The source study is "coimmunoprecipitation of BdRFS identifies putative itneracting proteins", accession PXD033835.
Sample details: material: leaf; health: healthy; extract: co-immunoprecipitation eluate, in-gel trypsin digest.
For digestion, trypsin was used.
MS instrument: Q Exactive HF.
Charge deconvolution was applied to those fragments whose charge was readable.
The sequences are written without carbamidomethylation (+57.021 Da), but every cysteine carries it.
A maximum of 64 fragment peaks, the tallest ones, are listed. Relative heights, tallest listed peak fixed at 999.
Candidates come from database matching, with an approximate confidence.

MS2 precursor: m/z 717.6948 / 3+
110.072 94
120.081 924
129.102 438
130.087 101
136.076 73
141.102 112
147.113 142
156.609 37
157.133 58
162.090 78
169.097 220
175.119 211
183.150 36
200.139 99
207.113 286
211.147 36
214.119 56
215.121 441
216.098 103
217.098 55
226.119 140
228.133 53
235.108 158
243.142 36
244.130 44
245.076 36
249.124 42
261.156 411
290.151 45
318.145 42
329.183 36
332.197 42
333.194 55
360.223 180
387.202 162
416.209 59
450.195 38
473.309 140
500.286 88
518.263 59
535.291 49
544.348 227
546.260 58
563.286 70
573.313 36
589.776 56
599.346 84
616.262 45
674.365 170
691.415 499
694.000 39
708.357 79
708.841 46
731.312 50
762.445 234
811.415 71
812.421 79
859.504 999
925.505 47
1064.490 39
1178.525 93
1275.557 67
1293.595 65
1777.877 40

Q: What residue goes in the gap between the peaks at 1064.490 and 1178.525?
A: The peaks are 114.035 apart, matching asparagine (N) with residue mass 114.043.

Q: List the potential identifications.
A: FSTNIKDEENNPAFALVNK - 0.99

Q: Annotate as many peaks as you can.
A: [(120.08, "immonium F"), (129.10, "y1-18"), (130.09, "y1-17"), (141.10, "PA-28 internal"), (147.11, "y1"), (169.10, "PA internal"), (200.14, "NI-28 internal"), (207.11, "a2"), (214.12, "VN internal"), (216.10, "TN internal"), (217.10, "b2-18"), (228.13, "NI internal"), (235.11, "b2"), (244.13, "y2-17"), (245.08, "DE internal"), (261.16, "y2"), (290.15, "AFA internal"), (318.15, "b3-18"), (329.18, "TNI internal"), (332.20, "FAL internal"), (360.22, "y3"), (387.20, "PAFA internal"), (450.20, "b4"), (473.31, "y4"), (500.29, "PAFAL internal"), (535.29, "a5"), (544.35, "y5"), (546.26, "b5-17"), (563.29, "b5"), (589.78, "b10^2"), (691.42, "y6"), (762.45, "y7"), (859.50, "y8"), (1064.49, "b9"), (1178.53, "b10"), (1275.56, "b11-17")]

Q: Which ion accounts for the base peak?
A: Ion y8 is the peak at m/z 859.504: the last 8 residues (PAFALVNK), charge 1+.

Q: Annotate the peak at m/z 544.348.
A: Ion: y5. m/z: 544.348. Corresponds to the last 5 residues (ALVNK), charge 1+.